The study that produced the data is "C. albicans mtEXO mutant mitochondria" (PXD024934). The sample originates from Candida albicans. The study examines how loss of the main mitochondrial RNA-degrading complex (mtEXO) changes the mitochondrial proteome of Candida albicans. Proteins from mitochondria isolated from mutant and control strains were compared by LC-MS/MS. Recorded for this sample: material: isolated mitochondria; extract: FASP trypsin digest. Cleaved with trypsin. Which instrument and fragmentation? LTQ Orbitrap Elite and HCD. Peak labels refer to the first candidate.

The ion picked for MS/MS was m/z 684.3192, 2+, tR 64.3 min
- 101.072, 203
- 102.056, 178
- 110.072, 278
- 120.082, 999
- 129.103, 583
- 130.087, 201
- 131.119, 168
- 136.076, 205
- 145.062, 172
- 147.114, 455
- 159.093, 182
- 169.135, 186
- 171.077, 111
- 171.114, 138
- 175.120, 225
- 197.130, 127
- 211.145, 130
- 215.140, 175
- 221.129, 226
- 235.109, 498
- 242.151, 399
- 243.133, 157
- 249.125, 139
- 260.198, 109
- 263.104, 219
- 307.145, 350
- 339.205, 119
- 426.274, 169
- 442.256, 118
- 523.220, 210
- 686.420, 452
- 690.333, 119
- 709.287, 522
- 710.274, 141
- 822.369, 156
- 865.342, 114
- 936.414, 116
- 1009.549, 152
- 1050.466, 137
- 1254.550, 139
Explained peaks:
y1 +K	147.114
y2 +C[+57.0215]	307.145
y4 +SE	523.220
y6 +GE	709.287
y7 +L	822.369
y8 +N	936.414
y9 +N	1050.466
y11 +GF	1254.550
b2 +IG	171.114
y1-18	129.103
y1-17	130.087
E immonium	102.056
F immonium	120.082
Sequence: IGFNNLGESEC[+57.0215]K
Posterior probability: 0.99
Other candidates: none close
Modified residues: carbamidomethylation on C11; Chemical formula: C57H90N16O21S; Calculated mass: 1366.6187 Da; Precursor error: +3.7 ppm; Matched intensity: 44%; Bonds covered: 9 of 11; Taxon: Candida albicans; Residues the ladder does not order: G7-E8, S9-E10